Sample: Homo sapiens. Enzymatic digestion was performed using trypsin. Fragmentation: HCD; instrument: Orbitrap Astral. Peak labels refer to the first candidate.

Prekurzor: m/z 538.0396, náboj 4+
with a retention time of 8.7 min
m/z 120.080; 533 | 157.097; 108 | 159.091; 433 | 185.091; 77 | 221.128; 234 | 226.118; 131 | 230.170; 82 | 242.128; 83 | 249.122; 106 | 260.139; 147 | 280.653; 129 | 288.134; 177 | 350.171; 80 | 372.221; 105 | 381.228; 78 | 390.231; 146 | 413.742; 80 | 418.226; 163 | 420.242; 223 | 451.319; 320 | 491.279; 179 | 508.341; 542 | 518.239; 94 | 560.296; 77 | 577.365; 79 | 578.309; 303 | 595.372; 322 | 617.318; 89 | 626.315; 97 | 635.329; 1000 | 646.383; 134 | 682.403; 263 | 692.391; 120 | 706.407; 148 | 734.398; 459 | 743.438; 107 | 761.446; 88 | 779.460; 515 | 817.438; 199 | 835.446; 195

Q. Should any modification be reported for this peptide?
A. Yes; a TMTpro tag on the N-terminus and a TMTpro tag on K15.

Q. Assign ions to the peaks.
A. 451.319: y1 | 508.341: y2 | 595.372: y3 | 682.403: y4 | 779.460: y5 | 390.231: y5++ | 420.242: b1 | 491.279: b2 | 578.309: b3 | 635.329: b4 | 734.398: b5 | 835.446: b6 | 577.365: y3-H2O | 761.446: y5-H2O | 381.228: y5-H2O++ | 560.296: b3-H2O | 617.318: b4-H2O | 817.438: b6-H2O | 706.407: a5 | 157.097: internal GV | 185.091: internal PS | 221.128: internal TF-CO | 249.122: internal TF | 260.139: internal TW-CO | 288.134: internal TW | 350.171: internal TFT | 120.080: F immonium | 159.091: W immonium

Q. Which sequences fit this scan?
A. [TMTpro]-DASGVTFTWTPSSGK[TMTpro] (confidence 99%)

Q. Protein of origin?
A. Immunoglobulin heavy constant alpha 1 (IGHA1, P01876), residues 154 to 168.

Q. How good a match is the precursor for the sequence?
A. Against the calculated m/z of 538.0410, the error is -2.6 ppm.

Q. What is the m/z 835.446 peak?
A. The m/z 835.446 peak is b6, meaning the first 6 residues (DASGVT), charge 1+.

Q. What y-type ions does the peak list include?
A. y1, y2, y3, y4 and y5.